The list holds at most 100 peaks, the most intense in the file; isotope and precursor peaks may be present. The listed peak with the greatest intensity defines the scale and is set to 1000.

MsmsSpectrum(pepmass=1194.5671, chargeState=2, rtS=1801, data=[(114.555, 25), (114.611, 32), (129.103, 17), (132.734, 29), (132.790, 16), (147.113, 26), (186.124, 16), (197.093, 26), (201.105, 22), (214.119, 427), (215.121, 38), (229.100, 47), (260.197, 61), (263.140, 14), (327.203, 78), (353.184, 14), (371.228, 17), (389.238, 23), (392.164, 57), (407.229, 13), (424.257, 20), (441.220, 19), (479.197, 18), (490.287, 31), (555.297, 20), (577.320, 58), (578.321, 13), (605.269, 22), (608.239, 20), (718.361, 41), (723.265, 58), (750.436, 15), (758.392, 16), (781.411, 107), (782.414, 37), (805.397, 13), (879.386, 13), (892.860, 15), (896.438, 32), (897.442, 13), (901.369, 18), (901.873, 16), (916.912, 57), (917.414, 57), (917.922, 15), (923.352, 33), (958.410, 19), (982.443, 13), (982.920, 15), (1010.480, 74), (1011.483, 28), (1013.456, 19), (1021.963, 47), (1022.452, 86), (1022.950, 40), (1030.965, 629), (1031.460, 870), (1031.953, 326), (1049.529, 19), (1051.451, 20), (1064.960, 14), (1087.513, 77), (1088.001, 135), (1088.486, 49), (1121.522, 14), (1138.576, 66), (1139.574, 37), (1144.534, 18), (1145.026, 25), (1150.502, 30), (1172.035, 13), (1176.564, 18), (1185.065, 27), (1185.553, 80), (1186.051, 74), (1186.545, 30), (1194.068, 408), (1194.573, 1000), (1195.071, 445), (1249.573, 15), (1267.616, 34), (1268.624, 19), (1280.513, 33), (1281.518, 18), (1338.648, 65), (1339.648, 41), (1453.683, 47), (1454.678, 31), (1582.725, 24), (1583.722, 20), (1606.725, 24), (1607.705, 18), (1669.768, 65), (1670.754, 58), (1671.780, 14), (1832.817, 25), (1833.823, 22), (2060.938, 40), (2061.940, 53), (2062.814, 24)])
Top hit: VNIPMYSEDAEKNDGFSTELK as its M+1 isotope (prob. 0.90)
Modified residues: none
Calculated monoisotopic mass: 2386.0999 Da
Matched intensity: 58%
Order taken from the database: G15-F16
Fragment ions:
- 129.103: y1-18
- 147.113: y1
- 186.124: a2
- 197.093: b2-17
- 201.105: int. PM-28
- 214.119: b2
- 215.121: b2 13C
- 229.100: int. PM
- 260.197: y2
- 327.203: b3
- 371.228: y3-18
- 389.238: y3
- 392.164: int. PMY
- 407.229: b4-17
- 424.257: b4
- 479.197: int. PMYS
- 490.287: y4
- 555.297: b5
- 577.320: y5
- 578.321: y5 13C
- 608.239: int. PMYSE
- 718.361: b6
- 723.265: int. PMYSED
- 781.411: y7
- 782.414: y7 13C
- 805.397: b7
- 896.438: y8
- 897.442: y8 13C
- 916.912: y16^2
- 917.414: y16^2 13C
- 917.922: y16^2 13C2
- 982.443: y17^2
- 1010.480: y9
- 1011.483: y9 13C
- 1021.963: y18-18^2
- 1022.452: y18-17^2
- 1022.950: y18-17^2 13C
- 1030.965: y18^2
- 1031.460: b9-18
- 1087.513: y19^2
- 1138.576: y10
- 1139.574: y10 13C
- 1144.534: y20^2
- 1145.026: y20^2 13C
- 1185.065: prec-18^2
- 1185.553: prec-17^2
- 1186.051: prec-17^2 13C
- 1186.545: prec-17^2 13C2
- 1267.616: y11
- 1268.624: y11 13C
- 1338.648: y12
- 1339.648: y12 13C
- 1453.683: y13
- 1454.678: y13 13C
- 1582.725: y14
- 1583.722: y14 13C
- 1606.725: b14
- 1669.768: y15
- 1832.817: y16
- 1833.823: y16 13C
- 2060.938: y18
- 2061.940: y18 13C

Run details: The study covers Cellulophaga lytica and Pseudosulfitobacter pseudonitzschiae. Sample conditions: material: cells from agar colonies; medium: RMAR agar (1.2% agar). Protein digestion was performed with trypsin. Spectra from Orbitrap Exploris 480, fragmentation method HCD.